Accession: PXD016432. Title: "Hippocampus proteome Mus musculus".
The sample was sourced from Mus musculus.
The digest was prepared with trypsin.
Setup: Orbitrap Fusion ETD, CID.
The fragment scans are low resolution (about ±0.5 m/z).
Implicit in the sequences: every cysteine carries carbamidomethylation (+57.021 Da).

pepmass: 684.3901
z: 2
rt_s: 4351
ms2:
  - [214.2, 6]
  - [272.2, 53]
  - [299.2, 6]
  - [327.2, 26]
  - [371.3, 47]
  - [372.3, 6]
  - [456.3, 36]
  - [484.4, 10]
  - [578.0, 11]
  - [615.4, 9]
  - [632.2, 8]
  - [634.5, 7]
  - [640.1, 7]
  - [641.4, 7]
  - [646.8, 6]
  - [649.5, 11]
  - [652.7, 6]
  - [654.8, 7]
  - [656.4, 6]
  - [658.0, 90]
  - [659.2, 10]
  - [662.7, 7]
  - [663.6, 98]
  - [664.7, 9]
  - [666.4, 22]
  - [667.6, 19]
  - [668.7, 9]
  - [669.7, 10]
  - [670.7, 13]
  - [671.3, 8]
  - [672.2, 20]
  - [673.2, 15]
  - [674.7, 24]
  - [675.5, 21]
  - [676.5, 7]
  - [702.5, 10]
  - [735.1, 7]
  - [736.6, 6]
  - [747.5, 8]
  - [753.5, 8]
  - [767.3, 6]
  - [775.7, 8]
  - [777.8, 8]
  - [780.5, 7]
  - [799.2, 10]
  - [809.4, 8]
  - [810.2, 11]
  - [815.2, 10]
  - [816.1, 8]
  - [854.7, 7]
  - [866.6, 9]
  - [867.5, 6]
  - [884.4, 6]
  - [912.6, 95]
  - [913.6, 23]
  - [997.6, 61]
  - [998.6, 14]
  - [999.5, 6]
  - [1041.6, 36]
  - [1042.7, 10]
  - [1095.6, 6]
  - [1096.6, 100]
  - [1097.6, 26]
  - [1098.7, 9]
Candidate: (+43.01)-GLIEPISMIVPR [probable]
Modified residues: carbamylation on the N-terminus | Formula: C61H106N16O17S | Precursor error: +1.0 ppm | Explained intensity: 54% | Bonds covered: 9 of 11 | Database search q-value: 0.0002 | Protein match: Coronin-2B (Coro2b, Q8BH44) | Observed mass: 1366.766 Da | Order not shown by the fragments: P5-I6, P11-R12
Matched peaks: 214.2 (b2), 272.2 (y2), 299.2 (a3), 327.2 (b3), 371.3 (y3), 372.3 (y3 isotope), 456.3 (b4), 484.4 (y4), 578.0 (y10++), 615.4 (y5), 634.5 (y11++), 666.4 (b6), 702.5 (y6), 753.5 (b7), 866.6 (b8-H2O), 867.5 (b8-H2O isotope), 884.4 (b8), 912.6 (y8), 913.6 (y8 isotope), 997.6 (b9), 998.6 (b9 isotope), 1041.6 (y9), 1042.7 (y9 isotope), 1096.6 (b10), 1097.6 (b10 isotope)